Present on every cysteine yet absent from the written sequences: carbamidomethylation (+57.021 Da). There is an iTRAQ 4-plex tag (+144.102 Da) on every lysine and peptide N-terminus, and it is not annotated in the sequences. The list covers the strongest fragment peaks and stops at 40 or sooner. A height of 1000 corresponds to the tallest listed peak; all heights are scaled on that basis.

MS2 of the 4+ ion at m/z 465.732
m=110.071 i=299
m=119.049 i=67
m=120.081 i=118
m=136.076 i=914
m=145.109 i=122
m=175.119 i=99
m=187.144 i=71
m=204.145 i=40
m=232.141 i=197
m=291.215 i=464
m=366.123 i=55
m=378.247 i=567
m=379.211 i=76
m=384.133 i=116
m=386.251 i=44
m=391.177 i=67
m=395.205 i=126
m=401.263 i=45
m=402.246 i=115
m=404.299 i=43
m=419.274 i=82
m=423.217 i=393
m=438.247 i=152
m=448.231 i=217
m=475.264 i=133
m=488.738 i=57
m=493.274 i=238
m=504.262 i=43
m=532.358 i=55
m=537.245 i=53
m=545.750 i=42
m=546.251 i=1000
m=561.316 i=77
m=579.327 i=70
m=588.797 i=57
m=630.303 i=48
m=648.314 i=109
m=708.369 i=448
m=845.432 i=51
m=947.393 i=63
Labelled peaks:
291.215 → y1
378.247 → y2
493.274 → y3
232.141 → b1
379.211 → b2
579.327 → b4
708.369 → b5
845.432 → b6
423.217 → b6++
488.738 → b7++
546.251 → b8++
475.264 → y3-H2O
448.231 → b3-H2O
561.316 → b4-H2O
537.245 → b8-H2O++
204.145 → a1
438.247 → a3
384.133 → int(HMD)
110.071 → H immonium
120.081 → F immonium
136.076 → Y immonium
145.109 → intact tag
Likeliest peptide: SFSLEHMDIYDSK
Match confidence: near certain, 99%
Close rivals: none
Share of listed intensity explained: 82%
Backbone bonds with an ion: 10 of 12
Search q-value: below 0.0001
From protein: Ectonucleotide pyrophosphatase/phosphodiesterase family member 5 (Enpp5, Q9EQG7)
Protein positions: 103-115
Precursor neutral mass: 1858.899 Da
Order taken from the database: S3-L4, I9-Y10

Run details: Sample from Mus musculus. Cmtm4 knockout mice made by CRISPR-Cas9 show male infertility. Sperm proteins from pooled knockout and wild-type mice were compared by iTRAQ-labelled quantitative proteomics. Recorded for this sample: material: sperm; itraq mix: Cmtm4 knockout and wild type. Digestion protease: trypsin. Spectra from Q Exactive.